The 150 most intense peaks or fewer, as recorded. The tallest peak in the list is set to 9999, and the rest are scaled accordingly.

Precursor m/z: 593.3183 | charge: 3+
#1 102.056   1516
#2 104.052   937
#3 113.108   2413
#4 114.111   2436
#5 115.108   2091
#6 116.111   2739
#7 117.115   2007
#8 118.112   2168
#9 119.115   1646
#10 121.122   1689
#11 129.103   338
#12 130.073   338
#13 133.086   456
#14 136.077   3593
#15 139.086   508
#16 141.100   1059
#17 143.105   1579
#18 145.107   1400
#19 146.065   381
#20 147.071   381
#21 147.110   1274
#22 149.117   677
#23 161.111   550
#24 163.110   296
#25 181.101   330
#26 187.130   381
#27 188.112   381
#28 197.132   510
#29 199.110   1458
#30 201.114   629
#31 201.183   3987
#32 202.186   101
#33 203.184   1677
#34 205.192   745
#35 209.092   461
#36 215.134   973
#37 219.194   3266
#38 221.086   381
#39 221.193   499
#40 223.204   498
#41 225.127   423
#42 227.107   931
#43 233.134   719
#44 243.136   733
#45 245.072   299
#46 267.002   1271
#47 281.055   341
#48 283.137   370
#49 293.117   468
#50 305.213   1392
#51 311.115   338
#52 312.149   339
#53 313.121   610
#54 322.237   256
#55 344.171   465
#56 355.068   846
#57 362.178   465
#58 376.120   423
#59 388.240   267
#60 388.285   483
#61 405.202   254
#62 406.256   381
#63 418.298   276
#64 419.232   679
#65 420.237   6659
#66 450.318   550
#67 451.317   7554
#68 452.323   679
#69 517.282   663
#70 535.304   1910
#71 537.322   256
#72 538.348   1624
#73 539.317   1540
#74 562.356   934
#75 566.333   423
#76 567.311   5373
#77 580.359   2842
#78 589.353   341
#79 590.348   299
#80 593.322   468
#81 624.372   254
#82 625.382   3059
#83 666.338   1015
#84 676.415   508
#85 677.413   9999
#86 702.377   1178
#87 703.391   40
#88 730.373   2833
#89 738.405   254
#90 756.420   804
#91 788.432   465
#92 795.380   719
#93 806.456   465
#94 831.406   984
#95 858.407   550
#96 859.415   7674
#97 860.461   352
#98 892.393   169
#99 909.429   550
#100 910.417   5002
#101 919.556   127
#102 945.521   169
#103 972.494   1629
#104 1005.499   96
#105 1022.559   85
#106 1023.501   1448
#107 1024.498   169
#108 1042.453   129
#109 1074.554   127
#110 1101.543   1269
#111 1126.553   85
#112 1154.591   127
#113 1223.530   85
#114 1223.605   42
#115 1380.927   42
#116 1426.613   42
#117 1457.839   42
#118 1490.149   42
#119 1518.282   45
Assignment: [iTRAQ8plex]-DFYELEPEK[iTRAQ8plex]
Confidence: 99%
Alternative assignments: none found
Chemical formula: C68[13C]14H124N16[15N]2O25; Theoretical neutral mass: 1776.9395 Da; Error: -3.6 ppm; Matched intensity: 55%; Bond coverage: 8 of 8; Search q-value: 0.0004; From protein: Glycogen phosphorylase, brain form (PYGB, P11216); Position in protein: 471-479; Organism: Homo sapiens; Neutral mass: 1776.933 Da; Stretches of unproven order: none
Explained peaks:
y3	677.41
b4	859.42
y1	451.32
b1	420.24
b2	567.31
immonium Y	136.08
y2	580.36
b3	730.37
reporter	116.11
reporter	114.11
reporter	113.11
reporter	118.11
reporter	115.11
reporter	117.12
reporter	121.12
reporter	119.12
b5	972.49
a2	539.32
immonium E	102.06
intact tag	305.21
b6	1101.54
a3	702.38
y2-H2O	562.36
y1 isotope	452.32
parent+++	593.32
y4-H2O	788.43
y4	806.46
y5	919.56

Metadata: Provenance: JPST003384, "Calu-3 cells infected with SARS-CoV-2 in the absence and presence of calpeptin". Origin (species): Homo sapiens. Recorded for this sample: strain: Calu-3; material: cells. The sample was digested using trypsin. The peptides were measured on TripleTOF 5600.